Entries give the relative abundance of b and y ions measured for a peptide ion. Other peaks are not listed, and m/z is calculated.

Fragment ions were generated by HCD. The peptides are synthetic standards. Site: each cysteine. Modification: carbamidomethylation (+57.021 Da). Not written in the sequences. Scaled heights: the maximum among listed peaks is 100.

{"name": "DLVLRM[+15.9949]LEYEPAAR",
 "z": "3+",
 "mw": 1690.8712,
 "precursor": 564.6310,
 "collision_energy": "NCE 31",
 "ions": [[414.246, 100, "y4"], [732.387, 69, "y12²⁺"], [706.352, 51, "y6"], [682.853, 50, "y11²⁺"], [229.118, 45, "b2"], [986.534, 24, "b8"], [175.119, 17, "y1"], [543.289, 16, "y5"], [207.627, 16, "y4²⁺"], [626.311, 12, "y10²⁺"], [835.394, 11, "y7"], [328.187, 11, "b3"], [744.407, 9, "b6"], [317.193, 8, "y3"], [857.491, 8, "b7"], [246.156, 3, "y2"], [1149.597, 3, "b9"], [1278.640, 2, "b10"]]}

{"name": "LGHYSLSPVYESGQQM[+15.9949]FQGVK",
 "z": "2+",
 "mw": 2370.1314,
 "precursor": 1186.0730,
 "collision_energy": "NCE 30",
 "ions": [[308.172, 100, "b3"], [758.383, 85, "b7"], [671.351, 53, "b6"], [1613.763, 48, "y14"], [558.267, 48, "b5"], [471.235, 45, "b4"], [1700.795, 23, "y15"], [954.504, 18, "b9"], [303.203, 18, "y3"], [578.330, 16, "y5"], [1125.536, 14, "y10"], [1417.642, 12, "y12"], [1254.578, 12, "y11"], [431.261, 12, "y4"], [1117.568, 11, "b10"], [1246.610, 11, "b11"], [1038.504, 10, "y9"], [725.365, 9, "y6"], [853.424, 9, "y7"], [1101.020, 8, "y19²⁺"], [1900.911, 7, "y17"], [147.113, 6, "y1"], [855.436, 5, "b8"], [1518.722, 4, "b14"], [1646.781, 4, "b15"], [1333.642, 4, "b12"], [1516.710, 4, "y13"], [1813.879, 3, "y16"], [823.894, 2, "b15²⁺"]]}

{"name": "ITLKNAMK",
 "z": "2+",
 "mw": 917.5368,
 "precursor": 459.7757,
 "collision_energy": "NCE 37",
 "ions": [[591.328, 100, "y5"], [463.233, 96, "y4"], [147.113, 68, "y1"], [704.412, 62, "y6"], [805.460, 60, "y7"], [215.139, 44, "b2"], [403.234, 36, "y7²⁺"], [349.190, 31, "y3"], [278.153, 29, "y2"], [352.710, 17, "y6²⁺"], [296.168, 11, "y5²⁺"], [641.398, 11, "b6"], [570.361, 6, "b5"], [772.439, 2, "b7"], [456.318, 1, "b4"], [321.203, 1, "b6²⁺"]]}

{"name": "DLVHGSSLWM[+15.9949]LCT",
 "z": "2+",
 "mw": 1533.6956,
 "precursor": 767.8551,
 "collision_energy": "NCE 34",
 "ions": [[280.096, 100, "y2"], [809.415, 43, "b8"], [995.495, 39, "b9"], [1142.530, 38, "b10"], [571.769, 28, "b10²⁺"], [465.246, 25, "b4"], [229.118, 21, "b2"], [696.331, 19, "b7"], [498.251, 18, "b9²⁺"], [609.299, 17, "b6"], [120.066, 13, "y1"], [393.180, 12, "y3"], [1255.614, 12, "b11"], [522.267, 11, "b5"], [540.216, 3, "y4"], [328.187, 3, "b3"], [405.211, 2, "b8²⁺"]]}

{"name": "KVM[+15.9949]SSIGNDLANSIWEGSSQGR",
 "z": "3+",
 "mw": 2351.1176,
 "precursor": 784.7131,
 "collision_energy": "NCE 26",
 "ions": [[906.406, 100, "y8"], [591.284, 69, "y6"], [720.327, 44, "y7"], [667.324, 35, "b13²⁺"], [948.445, 29, "b9"], [1061.530, 24, "b10"], [447.231, 22, "y4"], [474.726, 20, "b9²⁺"], [453.707, 19, "y8²⁺"], [1019.490, 19, "y9"], [816.906, 16, "b15²⁺"], [175.119, 16, "y1"], [1106.522, 15, "y10"], [1220.565, 15, "y11"], [566.787, 13, "b11²⁺"], [1132.567, 13, "b11"], [662.354, 13, "b6"], [902.435, 13, "y17²⁺"], [1446.726, 11, "b14"], [760.360, 11, "y14²⁺"], [232.140, 10, "y2"], [534.263, 10, "y5"], [531.268, 9, "b10²⁺"]]}

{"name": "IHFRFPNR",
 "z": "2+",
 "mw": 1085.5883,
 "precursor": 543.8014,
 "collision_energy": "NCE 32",
 "ions": [[175.119, 100, "y1"], [251.150, 85, "b2"], [912.484, 53, "b7"], [487.259, 49, "y7²⁺"], [533.283, 43, "y4"], [386.215, 25, "y3"], [398.219, 23, "b3"], [418.730, 20, "y6²⁺"], [554.320, 19, "b4"], [836.453, 14, "y6"], [689.384, 7, "y5"], [701.388, 6, "b5"], [456.746, 5, "b7²⁺"], [289.162, 5, "y2"]]}

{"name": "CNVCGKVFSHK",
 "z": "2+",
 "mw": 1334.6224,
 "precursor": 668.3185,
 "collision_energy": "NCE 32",
 "ions": [[275.081, 100, "b2"], [962.488, 60, "y8"], [374.149, 54, "b3"], [147.113, 40, "y1"], [802.457, 35, "y7"], [518.272, 25, "y4"], [1061.556, 23, "y9"], [371.204, 20, "y3"], [284.172, 20, "y2"], [617.341, 18, "y5"], [965.433, 12, "b8"], [588.303, 12, "y10²⁺"], [531.282, 12, "y9²⁺"], [595.266, 11, "b10²⁺"], [818.365, 8, "b7"], [1189.524, 8, "b10"], [745.436, 6, "y6"], [719.296, 6, "b6"], [481.747, 6, "y8²⁺"], [591.201, 6, "b5"], [1052.465, 5, "b9"], [534.180, 5, "b4"]]}

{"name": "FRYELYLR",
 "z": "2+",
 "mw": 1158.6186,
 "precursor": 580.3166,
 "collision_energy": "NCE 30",
 "ions": [[856.456, 100, "y6"], [175.119, 94, "y1"], [872.430, 73, "b6"], [985.514, 54, "b7"], [564.350, 44, "y4"], [709.367, 31, "b5"], [596.283, 30, "b4"], [693.393, 26, "y5"], [304.177, 21, "b2"], [451.266, 15, "y3"], [506.782, 13, "y7²⁺"], [288.203, 9, "y2"], [436.719, 4, "b6²⁺"], [467.240, 3, "b3"]]}

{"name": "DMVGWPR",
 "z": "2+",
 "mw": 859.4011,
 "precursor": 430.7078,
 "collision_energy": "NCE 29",
 "ions": [[515.273, 100, "y4"], [614.341, 78, "y5"], [247.075, 41, "b2"], [272.172, 15, "y2"], [458.251, 9, "y3"], [175.119, 5, "y1"], [346.143, 2, "b3"], [307.674, 2, "y5²⁺"], [403.165, 1, "b4"], [745.381, 1, "y6"]]}

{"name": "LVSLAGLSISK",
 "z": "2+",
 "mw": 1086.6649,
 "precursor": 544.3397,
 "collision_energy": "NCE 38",
 "ions": [[213.160, 100, "b2"], [875.520, 90, "y9"], [675.404, 63, "y7"], [604.366, 53, "y6"], [234.145, 48, "y2"], [434.261, 45, "y4"], [147.113, 43, "y1"], [300.192, 24, "b3"], [347.229, 23, "y3"], [788.488, 15, "y8"], [547.345, 9, "y5"], [974.588, 8, "y10"]]}

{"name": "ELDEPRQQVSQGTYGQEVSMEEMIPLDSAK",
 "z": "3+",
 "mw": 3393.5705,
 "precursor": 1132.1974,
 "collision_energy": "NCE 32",
 "ions": [[630.346, 100, "y6"], [1132.555, 48, "y10"], [1350.628, 22, "y12"], [1095.543, 18, "b9"], [743.430, 10, "y7"], [1003.513, 9, "y9"], [305.182, 9, "y3"], [1310.634, 8, "b11"], [874.470, 8, "y8"], [420.209, 8, "y4"], [1263.596, 8, "y11"], [1182.575, 7, "b10"], [996.474, 7, "b8"], [1449.696, 6, "y13"], [1468.703, 6, "b13"], [973.448, 5, "b17²⁺"], [1578.739, 5, "y14"], [1631.766, 4, "b14"], [1367.655, 4, "b12"], [358.161, 3, "b3"], [868.416, 3, "b7"], [734.855, 3, "b13²⁺"], [533.293, 2, "y5"], [908.927, 2, "b16²⁺"], [740.357, 2, "b6"], [147.113, 2, "y1"], [1763.819, 2, "y16"], [684.331, 2, "b12²⁺"], [1688.787, 2, "b15"], [1454.694, 2, "y26²⁺"], [487.203, 2, "b4"], [218.150, 2, "y2"], [844.897, 1, "b15²⁺"], [853.902, 1, "y15²⁺"]]}

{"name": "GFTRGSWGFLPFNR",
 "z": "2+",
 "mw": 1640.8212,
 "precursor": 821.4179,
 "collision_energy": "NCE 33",
 "ions": [[533.283, 100, "y4"], [1109.553, 85, "b10"], [175.119, 84, "y1"], [1180.590, 68, "y10"], [850.457, 58, "y7"], [996.469, 38, "b9"], [462.246, 30, "b4"], [646.367, 26, "y5"], [1036.536, 26, "y8"], [1467.717, 18, "b13"], [1123.568, 14, "y9"], [306.145, 12, "b3"], [849.400, 12, "b8"], [668.849, 11, "y11²⁺"], [289.162, 11, "y2"], [606.299, 11, "b6"]]}